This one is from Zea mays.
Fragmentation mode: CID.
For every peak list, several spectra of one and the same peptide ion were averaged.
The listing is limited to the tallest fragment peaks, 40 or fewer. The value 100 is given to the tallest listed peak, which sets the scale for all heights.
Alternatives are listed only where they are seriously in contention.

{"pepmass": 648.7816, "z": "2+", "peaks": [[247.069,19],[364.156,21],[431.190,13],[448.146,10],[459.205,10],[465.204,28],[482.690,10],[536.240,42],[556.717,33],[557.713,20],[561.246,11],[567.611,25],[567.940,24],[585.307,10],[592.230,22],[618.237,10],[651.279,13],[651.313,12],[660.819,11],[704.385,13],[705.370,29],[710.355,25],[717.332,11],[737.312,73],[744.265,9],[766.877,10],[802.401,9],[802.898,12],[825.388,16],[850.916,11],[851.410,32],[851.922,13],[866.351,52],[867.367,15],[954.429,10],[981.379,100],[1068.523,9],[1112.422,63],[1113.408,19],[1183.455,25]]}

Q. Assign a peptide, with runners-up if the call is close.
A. LAMDESNATC(+57.02)GK - 99%

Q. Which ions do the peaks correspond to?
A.
247.069 → int MD
364.156 → y3+
431.190 → b4+
465.204 → y4+
536.240 → y5+
556.717 → y10++
592.230 → y11++
737.312 → y7+
744.265 → b7-NH3+
866.351 → y8+
867.367 → y8+ iso1
981.379 → y9+
1112.422 → y10+
1113.408 → y10+ iso1
1183.455 → y11+

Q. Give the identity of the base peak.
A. It is y9+ at m/z 981.379: the last 9 residues (DESNATCGK), charge 1+.

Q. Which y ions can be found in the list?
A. y3, y4, y5, y7, y8, y9, y10 and y11.

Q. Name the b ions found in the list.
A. b4.